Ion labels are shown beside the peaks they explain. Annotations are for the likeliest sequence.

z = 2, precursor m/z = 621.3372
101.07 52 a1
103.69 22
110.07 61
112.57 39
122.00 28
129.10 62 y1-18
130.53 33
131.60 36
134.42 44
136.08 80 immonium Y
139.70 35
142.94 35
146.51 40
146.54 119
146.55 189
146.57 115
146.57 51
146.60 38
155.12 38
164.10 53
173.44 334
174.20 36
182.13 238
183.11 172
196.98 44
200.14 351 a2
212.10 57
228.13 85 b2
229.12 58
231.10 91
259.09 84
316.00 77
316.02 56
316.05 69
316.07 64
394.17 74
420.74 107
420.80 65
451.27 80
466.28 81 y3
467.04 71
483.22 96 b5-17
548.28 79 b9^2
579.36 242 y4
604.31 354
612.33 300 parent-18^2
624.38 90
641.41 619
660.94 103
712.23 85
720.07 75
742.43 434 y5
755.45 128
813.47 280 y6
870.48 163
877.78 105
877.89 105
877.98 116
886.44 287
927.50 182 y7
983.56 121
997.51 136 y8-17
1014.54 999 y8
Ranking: {"QVSNAYLYRK": "almost certain, 99%"}
Modifications: none; Formula: C56H88N16O16; Theoretical neutral mass: 1240.6564 Da; Precursor error: +2.8 ppm; Matched intensity: 40%; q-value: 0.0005; Precursor neutral mass: 1240.660 Da; Order not fixed by the main ion series: Q1-V2, Y8-R9

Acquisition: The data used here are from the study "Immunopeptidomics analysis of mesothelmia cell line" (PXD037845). This one is from Homo sapiens. The spectra come from peptides that were not subjected to protease digestion. The instrument in this experiment was Orbitrap Fusion.